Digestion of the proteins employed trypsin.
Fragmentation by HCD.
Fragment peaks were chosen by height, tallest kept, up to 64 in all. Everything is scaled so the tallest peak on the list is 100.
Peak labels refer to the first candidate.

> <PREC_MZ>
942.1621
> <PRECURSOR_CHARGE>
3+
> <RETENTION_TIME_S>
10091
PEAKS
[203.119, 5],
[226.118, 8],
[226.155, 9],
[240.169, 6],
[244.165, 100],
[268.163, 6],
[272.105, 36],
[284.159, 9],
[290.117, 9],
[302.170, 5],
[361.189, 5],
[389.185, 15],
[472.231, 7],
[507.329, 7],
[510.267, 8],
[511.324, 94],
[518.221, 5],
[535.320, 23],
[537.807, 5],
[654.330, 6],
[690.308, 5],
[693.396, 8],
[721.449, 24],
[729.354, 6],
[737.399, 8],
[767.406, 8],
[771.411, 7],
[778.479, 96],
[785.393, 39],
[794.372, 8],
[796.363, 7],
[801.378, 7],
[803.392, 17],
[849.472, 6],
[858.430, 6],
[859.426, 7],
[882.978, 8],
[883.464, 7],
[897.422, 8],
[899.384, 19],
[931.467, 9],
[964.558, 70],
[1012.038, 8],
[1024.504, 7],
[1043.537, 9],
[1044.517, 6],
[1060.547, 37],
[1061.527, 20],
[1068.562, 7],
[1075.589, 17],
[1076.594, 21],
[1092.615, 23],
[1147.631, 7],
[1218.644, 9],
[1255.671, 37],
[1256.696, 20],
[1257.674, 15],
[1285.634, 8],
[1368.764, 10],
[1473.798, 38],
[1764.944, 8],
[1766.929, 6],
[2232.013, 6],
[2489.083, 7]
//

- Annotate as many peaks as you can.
  244.165 = y2, 511.324 = y5, 721.449 = y7, 778.479 = y8, 964.558 = y9, 1092.615 = y10, 1255.671 = y11, 1368.764 = y12, 1764.944 = y16, 882.978 = y16²⁺, 1218.644 = y22²⁺, 290.117 = b3, 389.185 = b4, 518.221 = b5, 690.308 = b7, 803.392 = b8, 1060.547 = b10, 1285.634 = b12, 785.393 = b15²⁺, 226.155 = y2-H2O, 1075.589 = y10-NH3, 272.105 = b3-H2O, 858.430 = b16-NH3²⁺, 361.189 = a4, 226.118 = int PQ, 268.163 = int GPL, 510.267 = int PQGNL, 1076.594 = y10-NH3 M+1

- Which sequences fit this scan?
  GTMVETALKEPQGNLYQWGPLPGIPK (99%)

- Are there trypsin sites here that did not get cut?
  1, after K9.

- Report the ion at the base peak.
  m/z 244.165 is due to y2, that is, the last 2 residues (PK), charge 1+.